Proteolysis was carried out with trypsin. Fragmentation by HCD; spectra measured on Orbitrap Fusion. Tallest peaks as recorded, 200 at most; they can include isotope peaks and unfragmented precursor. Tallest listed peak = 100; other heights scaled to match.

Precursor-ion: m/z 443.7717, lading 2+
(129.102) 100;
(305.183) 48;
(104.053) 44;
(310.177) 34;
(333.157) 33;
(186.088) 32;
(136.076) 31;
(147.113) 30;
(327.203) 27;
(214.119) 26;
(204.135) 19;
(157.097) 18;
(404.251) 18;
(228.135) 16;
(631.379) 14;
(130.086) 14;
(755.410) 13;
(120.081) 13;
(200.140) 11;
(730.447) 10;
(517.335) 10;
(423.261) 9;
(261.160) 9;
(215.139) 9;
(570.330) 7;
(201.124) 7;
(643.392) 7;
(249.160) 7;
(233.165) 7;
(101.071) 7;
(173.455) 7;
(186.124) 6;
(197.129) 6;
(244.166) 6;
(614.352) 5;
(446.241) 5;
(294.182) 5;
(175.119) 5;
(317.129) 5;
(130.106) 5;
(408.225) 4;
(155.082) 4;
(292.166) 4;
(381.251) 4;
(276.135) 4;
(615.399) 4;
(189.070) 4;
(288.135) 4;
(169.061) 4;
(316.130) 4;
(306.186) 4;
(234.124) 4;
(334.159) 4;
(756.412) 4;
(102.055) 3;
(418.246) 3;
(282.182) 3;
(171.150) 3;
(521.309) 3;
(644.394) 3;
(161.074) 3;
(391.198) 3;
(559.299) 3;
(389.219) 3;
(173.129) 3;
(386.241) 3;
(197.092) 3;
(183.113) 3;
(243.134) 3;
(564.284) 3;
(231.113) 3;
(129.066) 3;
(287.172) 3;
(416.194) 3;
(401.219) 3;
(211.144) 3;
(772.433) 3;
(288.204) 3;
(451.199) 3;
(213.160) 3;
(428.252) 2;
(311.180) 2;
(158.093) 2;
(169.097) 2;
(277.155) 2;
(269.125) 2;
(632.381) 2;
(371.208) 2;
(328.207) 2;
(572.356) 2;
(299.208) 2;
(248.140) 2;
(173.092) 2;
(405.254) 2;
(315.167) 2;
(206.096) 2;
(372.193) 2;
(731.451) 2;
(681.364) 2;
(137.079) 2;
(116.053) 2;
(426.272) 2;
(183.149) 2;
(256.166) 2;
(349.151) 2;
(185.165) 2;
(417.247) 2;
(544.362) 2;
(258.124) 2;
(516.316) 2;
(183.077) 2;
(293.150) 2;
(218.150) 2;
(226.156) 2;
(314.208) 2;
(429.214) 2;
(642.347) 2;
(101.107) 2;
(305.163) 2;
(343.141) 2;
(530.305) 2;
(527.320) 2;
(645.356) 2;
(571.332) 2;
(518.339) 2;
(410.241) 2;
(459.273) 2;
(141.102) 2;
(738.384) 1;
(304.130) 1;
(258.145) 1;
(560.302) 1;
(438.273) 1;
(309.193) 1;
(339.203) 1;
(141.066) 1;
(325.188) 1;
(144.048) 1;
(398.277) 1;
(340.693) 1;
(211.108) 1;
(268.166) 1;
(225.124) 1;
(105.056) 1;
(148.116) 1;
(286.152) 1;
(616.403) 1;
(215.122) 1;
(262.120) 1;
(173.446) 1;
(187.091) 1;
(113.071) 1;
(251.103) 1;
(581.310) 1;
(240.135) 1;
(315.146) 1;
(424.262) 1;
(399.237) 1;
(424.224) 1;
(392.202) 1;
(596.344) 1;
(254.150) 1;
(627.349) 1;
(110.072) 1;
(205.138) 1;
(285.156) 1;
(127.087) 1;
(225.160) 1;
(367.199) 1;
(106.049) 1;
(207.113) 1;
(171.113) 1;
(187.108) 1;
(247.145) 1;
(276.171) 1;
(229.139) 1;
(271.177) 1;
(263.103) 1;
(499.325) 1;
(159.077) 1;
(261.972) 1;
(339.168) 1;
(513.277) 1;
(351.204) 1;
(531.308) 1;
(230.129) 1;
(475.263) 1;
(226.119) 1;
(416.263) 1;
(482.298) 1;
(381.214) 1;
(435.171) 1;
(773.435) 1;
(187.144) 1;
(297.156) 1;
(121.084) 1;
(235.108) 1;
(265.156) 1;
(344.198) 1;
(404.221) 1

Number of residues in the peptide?
Peptide length = 9 residues.

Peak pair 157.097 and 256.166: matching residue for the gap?
The gap amounts to 99.069; the matching residue is valine (V) at residue mass 99.068.

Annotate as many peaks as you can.
- 101.107: imm(K)
- 129.102: a2
- 130.086: y1-NH3
- 130.106: a2 isotope
- 147.113: y1
- 148.116: y1 isotope
- 157.097: b2
- 186.124: y2-H2O
- 187.108: y2-NH3
- 204.135: y2
- 205.138: y2 isotope
- 240.135: VTG-H2O internal
- 256.166: b3
- 258.145: VTG internal
- 287.172: y3-H2O
- 305.183: y3
- 306.186: y3 isotope
- 314.208: LVT internal
- 327.203: VNL internal
- 328.207: VNL internal isotope
- 386.241: y4-H2O
- 404.251: y4
- 405.254: y4 isotope
- 426.272: VVNL internal
- 428.252: NLVT internal
- 499.325: y5-H2O
- 517.335: y5
- 518.339: y5 isotope
- 614.352: y6-NH3
- 631.379: y6
- 632.381: y6 isotope
- 730.447: y7
- 731.451: y7 isotope

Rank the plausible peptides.
1. GVVNLVTGK	confident, 99%
Apparently also in the isolation window: IELNLQR, 2+, precursor 443.26. Ions: y1 175.119, b2 243.134, y3 416.263, y4 530.305, y5 643.392, y6 772.433